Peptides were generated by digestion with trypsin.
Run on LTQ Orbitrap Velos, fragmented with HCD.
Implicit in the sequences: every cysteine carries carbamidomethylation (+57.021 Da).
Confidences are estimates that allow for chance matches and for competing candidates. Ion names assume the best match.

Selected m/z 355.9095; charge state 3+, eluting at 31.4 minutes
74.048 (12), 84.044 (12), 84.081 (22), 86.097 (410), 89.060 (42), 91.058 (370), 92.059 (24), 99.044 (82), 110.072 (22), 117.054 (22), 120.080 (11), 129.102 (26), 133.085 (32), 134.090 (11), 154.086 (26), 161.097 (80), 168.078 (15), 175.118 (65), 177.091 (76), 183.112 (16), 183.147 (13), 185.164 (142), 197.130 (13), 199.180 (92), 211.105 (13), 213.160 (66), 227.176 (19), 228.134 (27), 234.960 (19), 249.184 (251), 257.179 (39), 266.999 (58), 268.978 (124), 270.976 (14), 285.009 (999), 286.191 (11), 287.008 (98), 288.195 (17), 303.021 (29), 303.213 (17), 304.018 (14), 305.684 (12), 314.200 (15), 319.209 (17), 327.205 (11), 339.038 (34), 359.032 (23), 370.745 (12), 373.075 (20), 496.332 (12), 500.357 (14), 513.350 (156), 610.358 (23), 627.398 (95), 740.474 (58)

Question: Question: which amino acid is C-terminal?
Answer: The residue is arginine (R).

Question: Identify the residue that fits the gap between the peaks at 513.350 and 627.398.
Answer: The observed gap, 114.048, agrees with the residue mass of asparagine (N), 114.043.

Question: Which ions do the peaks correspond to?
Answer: 175.118 y1; 303.213 y2; 513.350 y4; 257.179 y4^2+; 627.398 y5; 314.200 y5^2+; 740.474 y6; 370.745 y6^2+; 227.176 b2; 286.191 y2-NH3; 610.358 y5-NH3; 305.684 y5-NH3^2+; 199.180 a2; 327.205 int. VLN; 84.081 imm K-NH3; 86.097 imm L/I

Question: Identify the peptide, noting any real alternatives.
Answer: {"LLVLNPIKR": 0.99}

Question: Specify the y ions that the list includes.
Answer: y1, y2, y4, y5 and y6.

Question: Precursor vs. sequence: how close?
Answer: The error is -0.3 ppm, given a calculated m/z of 355.9096.